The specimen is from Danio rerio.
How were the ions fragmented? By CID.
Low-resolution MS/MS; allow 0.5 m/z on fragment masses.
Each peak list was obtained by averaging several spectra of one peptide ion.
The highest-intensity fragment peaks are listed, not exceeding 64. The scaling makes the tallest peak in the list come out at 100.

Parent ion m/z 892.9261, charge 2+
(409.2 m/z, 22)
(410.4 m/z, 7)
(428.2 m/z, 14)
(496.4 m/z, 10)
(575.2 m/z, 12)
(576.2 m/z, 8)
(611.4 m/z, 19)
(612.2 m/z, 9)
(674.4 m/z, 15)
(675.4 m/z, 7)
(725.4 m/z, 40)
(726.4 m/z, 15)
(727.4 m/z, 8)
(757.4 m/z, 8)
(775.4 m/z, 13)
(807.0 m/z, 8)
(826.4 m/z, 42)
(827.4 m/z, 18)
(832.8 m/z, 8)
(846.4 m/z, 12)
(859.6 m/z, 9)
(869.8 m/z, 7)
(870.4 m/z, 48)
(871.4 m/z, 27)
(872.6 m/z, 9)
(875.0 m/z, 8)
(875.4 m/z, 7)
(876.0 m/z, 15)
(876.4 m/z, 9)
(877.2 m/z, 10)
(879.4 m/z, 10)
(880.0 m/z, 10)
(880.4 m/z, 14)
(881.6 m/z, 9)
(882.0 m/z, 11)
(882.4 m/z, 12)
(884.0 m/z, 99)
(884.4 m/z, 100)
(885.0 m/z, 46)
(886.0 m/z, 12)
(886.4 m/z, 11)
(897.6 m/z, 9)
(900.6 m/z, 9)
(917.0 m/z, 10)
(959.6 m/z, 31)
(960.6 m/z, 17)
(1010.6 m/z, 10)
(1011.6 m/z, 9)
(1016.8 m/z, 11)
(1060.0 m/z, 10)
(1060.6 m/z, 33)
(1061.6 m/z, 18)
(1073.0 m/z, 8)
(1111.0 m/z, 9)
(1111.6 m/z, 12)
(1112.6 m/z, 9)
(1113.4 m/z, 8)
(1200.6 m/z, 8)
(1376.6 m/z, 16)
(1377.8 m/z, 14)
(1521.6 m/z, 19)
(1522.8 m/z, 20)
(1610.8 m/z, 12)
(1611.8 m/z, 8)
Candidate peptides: {"(ac)-ADQAFVTLATNDSYAR": "confident"}
Share of listed intensity explained: 57%
Annotated peaks:
(409.2 m/z, 22) y3
(410.4 m/z, 7) y3 iso1
(428.2 m/z, 14) b4
(496.4 m/z, 10) y4
(575.2 m/z, 12) b5
(576.2 m/z, 8) ?
(611.4 m/z, 19) y5
(612.2 m/z, 9) ?
(674.4 m/z, 15) b6
(675.4 m/z, 7) b6 iso1
(725.4 m/z, 40) y6
(726.4 m/z, 15) y6 iso1
(727.4 m/z, 8) ?
(757.4 m/z, 8) b7-H2O
(775.4 m/z, 13) b7
(807.0 m/z, 8) ?
(826.4 m/z, 42) y7
(827.4 m/z, 18) y7 iso1
(832.8 m/z, 8) ?
(846.4 m/z, 12) ?
(859.6 m/z, 9) ?
(869.8 m/z, 7) ?
(870.4 m/z, 48) b8-H2O
(871.4 m/z, 27) b8-H2O iso1
(872.6 m/z, 9) ?
(875.0 m/z, 8) ?
(875.4 m/z, 7) ?
(876.0 m/z, 15) ?
(876.4 m/z, 9) ?
(877.2 m/z, 10) ?
(879.4 m/z, 10) y8-H2O
(880.0 m/z, 10) ?
(880.4 m/z, 14) y8-NH3
(881.6 m/z, 9) y8-NH3 iso1
(882.0 m/z, 11) ?
(882.4 m/z, 12) ?
(884.0 m/z, 99) ?
(884.4 m/z, 100) precursor-H2O 2+
(885.0 m/z, 46) ?
(886.0 m/z, 12) ?
(886.4 m/z, 11) ?
(897.6 m/z, 9) y8
(900.6 m/z, 9) ?
(917.0 m/z, 10) ?
(959.6 m/z, 31) b9
(960.6 m/z, 17) b9 iso1
(1010.6 m/z, 10) y9
(1011.6 m/z, 9) ?
(1016.8 m/z, 11) ?
(1060.0 m/z, 10) ?
(1060.6 m/z, 33) b10
(1061.6 m/z, 18) b10 iso1
(1073.0 m/z, 8) ?
(1111.0 m/z, 9) ?
(1111.6 m/z, 12) y10
(1112.6 m/z, 9) y10 iso1
(1113.4 m/z, 8) ?
(1200.6 m/z, 8) ?
(1376.6 m/z, 16) b13
(1377.8 m/z, 14) ?
(1521.6 m/z, 19) ?
(1522.8 m/z, 20) ?
(1610.8 m/z, 12) b15
(1611.8 m/z, 8) b15 iso1